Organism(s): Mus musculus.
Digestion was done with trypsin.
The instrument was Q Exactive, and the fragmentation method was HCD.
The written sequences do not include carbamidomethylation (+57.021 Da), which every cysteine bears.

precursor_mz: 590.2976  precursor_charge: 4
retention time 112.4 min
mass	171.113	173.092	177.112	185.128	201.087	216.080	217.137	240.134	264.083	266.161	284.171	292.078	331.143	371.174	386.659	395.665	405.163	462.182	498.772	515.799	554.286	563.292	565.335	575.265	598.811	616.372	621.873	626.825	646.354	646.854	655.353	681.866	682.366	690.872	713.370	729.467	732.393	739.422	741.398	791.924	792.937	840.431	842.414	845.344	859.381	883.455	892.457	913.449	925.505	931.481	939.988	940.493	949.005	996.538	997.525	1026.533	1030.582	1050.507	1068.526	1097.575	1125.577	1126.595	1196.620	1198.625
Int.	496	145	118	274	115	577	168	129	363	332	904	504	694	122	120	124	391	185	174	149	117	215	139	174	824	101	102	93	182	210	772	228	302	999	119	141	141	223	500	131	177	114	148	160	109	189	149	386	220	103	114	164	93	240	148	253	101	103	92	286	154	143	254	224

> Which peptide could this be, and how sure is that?
AVCMLSNTTAIAEAWARLDHK (0.99)

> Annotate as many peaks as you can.
b2 171.113
int. TA 173.092
int. AI 185.128
int. AE 201.087
int. CM-CO 264.083
y2-H2O 266.161
y2 284.171
int. CM 292.078
b3 331.143
int. CML 405.163
b4 462.182
y8^2 498.772
y9-H2O^2 554.286
y9^2 563.292
b5 575.265
y10^2 598.811
y11-H2O^2 646.354
y11-H2O^2 iso1 646.854
y11^2 655.353
y12-H2O^2 681.866
y12-NH3^2 682.366
y12^2 690.872
y13-H2O^2 732.393
y6 739.422
y13^2 741.398
y14^2 791.924
y15-NH3^2 840.431
b8-H2O 859.381
y16-H2O^2 883.455
y16^2 892.457
y7 925.505
y17-H2O^2 939.988
y17-NH3^2 940.493
y17^2 949.005
y8 996.538
y9 1125.577
y10 1196.620

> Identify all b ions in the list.
b2, b3, b4 and b5.

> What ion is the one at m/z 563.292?
m/z 563.292: y9^2, the last 9 residues (EAWARLDHK), charge 2+.

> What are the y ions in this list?
y2, y6, y7, y8, y9, y10, y11, y12, y13, y14, y16 and y17.

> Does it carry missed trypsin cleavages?
It contains 1, located after R17.